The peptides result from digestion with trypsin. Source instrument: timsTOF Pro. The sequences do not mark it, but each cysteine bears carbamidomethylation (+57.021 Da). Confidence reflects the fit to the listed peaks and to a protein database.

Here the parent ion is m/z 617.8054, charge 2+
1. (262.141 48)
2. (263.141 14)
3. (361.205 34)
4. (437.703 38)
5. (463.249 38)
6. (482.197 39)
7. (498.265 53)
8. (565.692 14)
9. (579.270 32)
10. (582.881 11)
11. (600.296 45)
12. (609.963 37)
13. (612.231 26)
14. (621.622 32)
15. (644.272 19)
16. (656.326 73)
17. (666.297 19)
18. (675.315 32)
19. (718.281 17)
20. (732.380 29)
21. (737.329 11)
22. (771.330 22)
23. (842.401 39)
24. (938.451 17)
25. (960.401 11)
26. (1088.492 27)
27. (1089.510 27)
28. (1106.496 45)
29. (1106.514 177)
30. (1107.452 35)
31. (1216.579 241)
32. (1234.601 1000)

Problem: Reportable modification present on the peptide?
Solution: No.

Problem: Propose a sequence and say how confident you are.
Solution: KTYADGTHVDK, almost certain

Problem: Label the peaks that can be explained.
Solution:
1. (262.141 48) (y2)
2. (263.141 14) (unassigned)
3. (361.205 34) (y3)
4. (437.703 38) (b8²⁺)
5. (463.249 38) (unassigned)
6. (482.197 39) (unassigned)
7. (498.265 53) (y4)
8. (565.692 14) (unassigned)
9. (579.270 32) (b5)
10. (582.881 11) (unassigned)
11. (600.296 45) (unassigned)
12. (609.963 37) (unassigned)
13. (612.231 26) (unassigned)
14. (621.622 32) (unassigned)
15. (644.272 19) (unassigned)
16. (656.326 73) (y6)
17. (666.297 19) (unassigned)
18. (675.315 32) (unassigned)
19. (718.281 17) (unassigned)
20. (732.380 29) (unassigned)
21. (737.329 11) (b7)
22. (771.330 22) (unassigned)
23. (842.401 39) (y8)
24. (938.451 17) (unassigned)
25. (960.401 11) (unassigned)
26. (1088.492 27) (b10)
27. (1089.510 27) (unassigned)
28. (1106.496 45) (unassigned)
29. (1106.514 177) (y10)
30. (1107.452 35) (unassigned)
31. (1216.579 241) (unassigned)
32. (1234.601 1000) (p)